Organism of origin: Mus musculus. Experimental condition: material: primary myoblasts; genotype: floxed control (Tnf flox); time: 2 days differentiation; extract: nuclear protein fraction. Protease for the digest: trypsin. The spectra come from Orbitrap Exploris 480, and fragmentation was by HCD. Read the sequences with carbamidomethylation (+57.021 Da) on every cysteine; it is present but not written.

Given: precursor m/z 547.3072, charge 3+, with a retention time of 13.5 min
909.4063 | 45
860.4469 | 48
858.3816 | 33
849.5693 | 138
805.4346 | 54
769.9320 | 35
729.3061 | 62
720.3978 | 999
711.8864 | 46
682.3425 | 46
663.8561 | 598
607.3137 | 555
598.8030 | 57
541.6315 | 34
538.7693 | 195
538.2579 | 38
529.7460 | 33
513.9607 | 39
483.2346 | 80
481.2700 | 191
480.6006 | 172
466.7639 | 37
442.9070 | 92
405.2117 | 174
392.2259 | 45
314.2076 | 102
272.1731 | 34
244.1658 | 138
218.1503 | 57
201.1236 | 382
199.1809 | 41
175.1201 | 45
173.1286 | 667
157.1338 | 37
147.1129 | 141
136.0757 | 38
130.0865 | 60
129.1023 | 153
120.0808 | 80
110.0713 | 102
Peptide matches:
1. TVILHDRPEVAHPR (prob. 0.99)
Calculated monoisotopic mass: 1638.8954 Da
Intensity explained: 70%
Bonds covered: 8 of 13
Protein: SAFB-like transcription modulator (Sltm, Q8CH25)
Position in protein: 852-865
Taxon: Mus musculus
Precursor neutral mass: 1638.900 Da
Residues whose order the peaks leave open: H5-D6, P8-H12
Peaks accounted for:
- y12(2+), 720.3978
- a2, 173.1286
- y11(2+), 663.8561
- y10(2+), 607.3137
- b2, 201.1236
- y8(2+), 481.2700
- y12(3+), 480.6006
- H immonium, 110.0713
- b3, 314.2076
- y11(3+), 442.9070
- y10-NH3(2+), 598.8030
- y7, 805.4346
- y12-NH3(2+), 711.8864
- y1, 175.1201
- y13(2+), 769.9320
- y2, 272.1731
- precursor-NH3(3+), 541.6315